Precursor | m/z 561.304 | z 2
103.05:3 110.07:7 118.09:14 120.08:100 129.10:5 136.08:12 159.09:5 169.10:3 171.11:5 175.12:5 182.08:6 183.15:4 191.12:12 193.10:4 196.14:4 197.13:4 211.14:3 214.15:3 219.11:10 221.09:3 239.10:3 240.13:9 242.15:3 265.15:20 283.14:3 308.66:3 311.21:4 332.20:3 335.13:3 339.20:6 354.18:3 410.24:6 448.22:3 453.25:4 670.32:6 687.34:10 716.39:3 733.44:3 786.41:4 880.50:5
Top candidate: IGYNPAAVAFV 99%
PTMs: none | Calculated monoisotopic mass: 1120.5917 Da | Matched intensity: 76% | Cleavages seen: 6 of 10 | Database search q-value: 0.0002 | Protein: Elongation factor 1-alpha 1 (eEF1alpha1, P08736) | Position in protein: 181-191 | Species: Drosophila melanogaster | Peptide ends: one end was not made by the enzyme
Peak annotations: 118.09 y1, 265.15 y2, 171.11 b2, 448.22 b4, 687.34 b7, 786.41 b8, 670.32 b7-17, 169.10 internal PA, 191.12 internal AF-28, 193.10 internal GY-28, 219.11 internal AF, 221.09 internal GY, 240.13 internal PAA, 242.15 internal AAV, 283.14 internal NPA, 335.13 internal GYN, 339.20 internal PAAV, 354.18 internal NPAA, 410.24 internal PAAVA, 120.08 imm. F, 136.08 imm. Y

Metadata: The sample comes from Drosophila melanogaster. Proteins were proteolysed with trypsin. Recorded with HCD fragmentation (instrument: Q Exactive).